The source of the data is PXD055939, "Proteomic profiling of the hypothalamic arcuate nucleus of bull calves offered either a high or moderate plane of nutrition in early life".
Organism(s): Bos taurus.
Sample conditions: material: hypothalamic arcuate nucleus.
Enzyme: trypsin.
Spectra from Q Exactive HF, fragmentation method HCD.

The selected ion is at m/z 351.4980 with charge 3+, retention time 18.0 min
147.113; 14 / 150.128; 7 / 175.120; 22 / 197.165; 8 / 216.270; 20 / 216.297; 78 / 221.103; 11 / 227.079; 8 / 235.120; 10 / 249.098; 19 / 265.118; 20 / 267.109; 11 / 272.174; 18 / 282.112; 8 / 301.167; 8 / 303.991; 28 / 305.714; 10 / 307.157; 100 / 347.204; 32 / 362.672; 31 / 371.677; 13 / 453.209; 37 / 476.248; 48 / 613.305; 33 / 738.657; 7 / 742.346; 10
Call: FYEHEATR
Certainty: 0.99
Modifications: none | Chemical formula: C47H65N13O15 | Calculated monoisotopic mass: 1051.4723 Da | Mass error: -0.1 ppm | Cleavages seen: 6 of 7 | From protein: Elongation factor 1-delta (eef1d, L7R4Y6) | Neutral mass: 1051.472 Da
Ions assigned:
- 175.120: y1 +R
- 347.204: y3 +AT
- 476.248: y4 +E
- 613.305: y5 +H
- 307.157: y5^2
- 742.346: y6 +E
- 371.677: y6^2
- 453.209: y7^2 +Y
- 362.672: y6-H2O^2
- 249.098: int(EH-H2O)
- 267.109: int(EH)